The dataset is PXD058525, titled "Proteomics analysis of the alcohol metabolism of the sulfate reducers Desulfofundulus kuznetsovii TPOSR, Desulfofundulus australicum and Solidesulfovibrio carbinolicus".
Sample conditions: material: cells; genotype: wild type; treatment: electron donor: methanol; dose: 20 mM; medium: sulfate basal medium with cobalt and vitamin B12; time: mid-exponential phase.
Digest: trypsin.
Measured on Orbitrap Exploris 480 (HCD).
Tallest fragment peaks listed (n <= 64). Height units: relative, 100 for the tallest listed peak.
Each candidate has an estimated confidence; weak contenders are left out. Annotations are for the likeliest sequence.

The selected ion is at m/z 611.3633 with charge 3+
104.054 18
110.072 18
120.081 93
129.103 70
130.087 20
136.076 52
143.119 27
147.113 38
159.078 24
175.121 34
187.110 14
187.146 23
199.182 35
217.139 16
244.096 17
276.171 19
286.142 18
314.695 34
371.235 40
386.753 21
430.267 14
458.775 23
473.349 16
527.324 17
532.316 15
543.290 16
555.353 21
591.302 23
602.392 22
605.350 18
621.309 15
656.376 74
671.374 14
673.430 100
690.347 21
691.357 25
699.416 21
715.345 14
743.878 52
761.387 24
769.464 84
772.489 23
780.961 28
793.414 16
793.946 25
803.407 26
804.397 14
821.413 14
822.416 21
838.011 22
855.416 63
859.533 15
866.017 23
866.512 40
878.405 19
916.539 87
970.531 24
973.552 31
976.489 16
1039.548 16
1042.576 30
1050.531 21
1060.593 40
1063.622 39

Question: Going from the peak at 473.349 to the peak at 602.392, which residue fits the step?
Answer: Gap: 129.043 | Match: glutamate (E) | Residue mass: 129.043

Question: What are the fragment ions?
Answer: 147.113: y1 +K, 473.349: y4 +KVV, 602.392: y5 +E, 673.430: y6 +A, 772.489: y7 +V, 386.753: y7^2+, 859.533: y8 +S, 430.267: y8^2+, 1063.622: y10 +FG, 532.316: y10^2+, 780.961: y14^2+, 866.017: y16^2+ +GI, 159.078: b2 +TG, 543.290: b5 +IDR, 656.376: b6 +I, 769.464: b7 +I, 916.539: b8 +F, 458.775: b8^2+, 973.552: b9 +G, 1060.593: b10 +S, 793.946: b15^2+, 129.103: y1-H2O, 130.087: y1-NH3, 1042.576: b10-H2O, 671.374: b13-H2O^2+, 605.350: p-H2O^3+, 187.110: int SV, 286.142: int GID, 120.081: imm(F), 866.512: y16^2+ isotope

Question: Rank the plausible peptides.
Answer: TGIDRIIFGSVAEKVVK (almost certain)

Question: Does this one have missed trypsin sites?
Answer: 2; cleavage was missed after R5 and K14.